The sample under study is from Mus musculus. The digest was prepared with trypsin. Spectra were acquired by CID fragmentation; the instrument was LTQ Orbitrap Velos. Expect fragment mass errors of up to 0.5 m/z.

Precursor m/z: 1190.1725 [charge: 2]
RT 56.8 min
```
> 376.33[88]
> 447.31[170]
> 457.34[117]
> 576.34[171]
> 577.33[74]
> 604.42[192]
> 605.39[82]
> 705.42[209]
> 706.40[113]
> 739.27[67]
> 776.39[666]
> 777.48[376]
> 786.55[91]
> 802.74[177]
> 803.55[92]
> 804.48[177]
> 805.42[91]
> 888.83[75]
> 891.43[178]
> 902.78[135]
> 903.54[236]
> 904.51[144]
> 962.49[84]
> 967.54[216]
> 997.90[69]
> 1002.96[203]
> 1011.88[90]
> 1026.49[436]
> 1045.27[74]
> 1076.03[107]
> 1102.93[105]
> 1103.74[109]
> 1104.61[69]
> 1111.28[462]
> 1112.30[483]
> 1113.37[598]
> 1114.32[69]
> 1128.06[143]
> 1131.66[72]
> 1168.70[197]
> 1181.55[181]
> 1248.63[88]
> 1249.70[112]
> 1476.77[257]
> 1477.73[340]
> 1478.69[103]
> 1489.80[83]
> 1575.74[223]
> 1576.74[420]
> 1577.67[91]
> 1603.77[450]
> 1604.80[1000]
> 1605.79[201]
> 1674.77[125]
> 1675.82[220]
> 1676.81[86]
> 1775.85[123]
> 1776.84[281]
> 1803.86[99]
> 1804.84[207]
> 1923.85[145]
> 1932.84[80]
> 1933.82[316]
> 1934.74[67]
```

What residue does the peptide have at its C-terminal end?
Residue: lysine (K).

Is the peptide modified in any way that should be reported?
Yes, the peptide is modified: a TMT 6/10/11-plex tag on the N-terminus, N-ethylmaleimide on C8, a TMT 6/10/11-plex tag on K9 and a TMT 6/10/11-plex tag on K15.

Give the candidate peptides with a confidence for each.
[TMT6plex]-VGAFTVVC[Nethylmaleimide]K[TMT6plex]DAEEAK[TMT6plex]
Probability: 0.99
Close rivals: none found

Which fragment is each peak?
376.33 (y1 +K[TMT6plex]), 447.31 (y2 +A), 576.34 (y3 +E), 776.39 (y5 +AE), 891.43 (y6 +D), 1248.63 (y7 +K[TMT6plex]), 1476.77 (y8 +C[Nethylmaleimide]), 739.27 (y8^2+), 1575.74 (y9 +V), 1775.85 (y11 +TV), 888.83 (y11^2+), 962.49 (y12^2+ +F), 997.90 (y13^2+ +A), 1026.49 (y14^2+ +G), 457.34 (b3 +[TMT6plex]-VGA), 604.42 (b4 +F), 804.48 (b6 +TV), 903.54 (b7 +V), 1131.66 (b8 +C[Nethylmaleimide]), 1603.77 (b10 +K[TMT6plex]D), 1803.86 (b12 +AE), 786.55 (b6-18), 705.42 (y4 or b5), 1674.77 (y10 or b11), 577.33 (y3 isotope), 605.39 (b4 isotope), 777.48 (y5 isotope), 805.42 (b6 isotope), 904.51 (b7 isotope)

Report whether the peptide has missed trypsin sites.
1 missed: after K9.